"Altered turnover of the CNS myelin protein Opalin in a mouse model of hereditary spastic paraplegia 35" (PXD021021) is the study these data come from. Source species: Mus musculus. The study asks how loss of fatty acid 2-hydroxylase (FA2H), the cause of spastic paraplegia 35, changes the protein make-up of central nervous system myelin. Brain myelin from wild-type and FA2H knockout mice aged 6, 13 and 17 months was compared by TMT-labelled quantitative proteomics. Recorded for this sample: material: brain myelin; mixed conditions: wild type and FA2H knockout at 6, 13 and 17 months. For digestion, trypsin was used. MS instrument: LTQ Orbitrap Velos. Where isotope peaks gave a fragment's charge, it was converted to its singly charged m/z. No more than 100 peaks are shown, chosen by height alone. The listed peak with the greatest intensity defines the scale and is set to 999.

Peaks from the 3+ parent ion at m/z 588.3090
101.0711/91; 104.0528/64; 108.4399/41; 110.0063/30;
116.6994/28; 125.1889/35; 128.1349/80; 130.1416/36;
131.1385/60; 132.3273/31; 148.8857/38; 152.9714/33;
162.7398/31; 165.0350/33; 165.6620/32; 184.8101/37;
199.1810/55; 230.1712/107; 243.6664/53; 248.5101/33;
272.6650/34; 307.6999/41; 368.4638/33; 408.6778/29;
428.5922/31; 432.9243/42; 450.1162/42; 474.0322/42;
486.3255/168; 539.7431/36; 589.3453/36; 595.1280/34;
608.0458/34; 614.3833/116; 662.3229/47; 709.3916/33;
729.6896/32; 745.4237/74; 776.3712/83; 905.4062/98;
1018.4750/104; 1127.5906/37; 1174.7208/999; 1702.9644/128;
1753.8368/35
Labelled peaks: 662.3229 y5, 776.3712 y6 +N, 905.4062 y7 +E, 486.3255 b2 +K(+229.16)Q, 243.6664 b2(2+), 614.3833 b3 +Q, 307.6999 b3(2+), 745.4237 b4 +M, 101.0711 immonium Q, 104.0528 immonium M, 230.1712 cleaved tag, 128.1349 reporter, 130.1416 reporter, 131.1385 reporter
Candidate: K(+229.16)QQMLENQMEVR
Estimated probability: 0.85
Elemental formula: C70[13C]4H128N21[15N]O23S2 | Theoretical neutral mass: 1761.9069 Da | Precursor error: -1.0 ppm | Bond coverage: 6 of 11 | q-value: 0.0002 | From protein: Spectrin beta chain, non-erythrocytic 1 (Sptbn1, Q62261) | Location: 1421-1432 | Species: Mus musculus | Neutral mass: 1761.905 Da | Order taken from the database: K1-Q2, Q8-R12